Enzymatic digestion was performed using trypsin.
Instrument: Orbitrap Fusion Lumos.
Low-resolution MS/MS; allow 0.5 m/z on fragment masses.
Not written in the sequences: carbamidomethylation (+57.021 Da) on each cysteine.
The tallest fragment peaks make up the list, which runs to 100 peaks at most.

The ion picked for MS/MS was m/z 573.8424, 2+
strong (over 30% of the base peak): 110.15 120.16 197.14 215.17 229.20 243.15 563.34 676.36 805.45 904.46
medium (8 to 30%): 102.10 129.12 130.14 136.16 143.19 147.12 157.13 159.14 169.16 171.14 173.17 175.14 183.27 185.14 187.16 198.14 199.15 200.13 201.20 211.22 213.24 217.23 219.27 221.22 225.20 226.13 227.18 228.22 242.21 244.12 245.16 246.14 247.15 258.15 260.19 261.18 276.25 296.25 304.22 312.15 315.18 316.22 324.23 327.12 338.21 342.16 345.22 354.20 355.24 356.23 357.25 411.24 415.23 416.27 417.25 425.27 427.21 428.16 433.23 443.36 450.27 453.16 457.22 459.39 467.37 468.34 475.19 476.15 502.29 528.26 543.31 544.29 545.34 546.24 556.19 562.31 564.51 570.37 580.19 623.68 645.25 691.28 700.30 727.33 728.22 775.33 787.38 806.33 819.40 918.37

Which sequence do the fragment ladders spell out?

Precursor m/z = 573.8424, charge = 2+, neutral mass = 1145.670 Da.

The y ions, taken from the C-terminus, build up from water plus a proton (19.018):
y1 147.12: +128.10 = K/Q
y2 260.19: +113.07 = L/I
y ion 450.27: +190.08 = a gap of unknown composition
y ion 563.34: +113.07 = L/I
y ion 676.36: +113.02 = L/I
y ion 805.45: +129.09 = E
y ion 904.46: +99.01 = V
The whole peptide (MH+) lies 242.22 above the last y ion, matching maybe E + L/I, or K/Q + N; order not shown

Start at 1.007 (a proton) and follow the b series from the N-terminus:
b2 243.15: +242.14 = maybe E + L/I, or K/Q + N; order not shown
b3 342.16: +99.01 = V

That gives <242.14>VELL<190.08>L(K/Q); these steps do not settle the rest. L = Leu or Ile.

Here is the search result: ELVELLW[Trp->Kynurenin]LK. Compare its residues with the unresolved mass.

242.14: EL, 242.127 by calculation
190.08: W[Trp->Kynurenin], 190.074 by calculation
Peptide mass: 1145.670 Da (calculated).

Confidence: 90%
Fragment ions:
102.10 → a1
129.12 → y1-H2O
147.12 → y1
215.17 → a2
225.20 → b2-H2O
242.21 → y2-H2O
243.15 → b2
260.19 → y2
324.23 → b3-H2O
342.16 → b3
433.23 → y3-NH3
450.27 → y3
563.34 → y4
564.51 → y4 M+1
676.36 → y5
805.45 → y6
806.33 → y6 M+1
904.46 → y7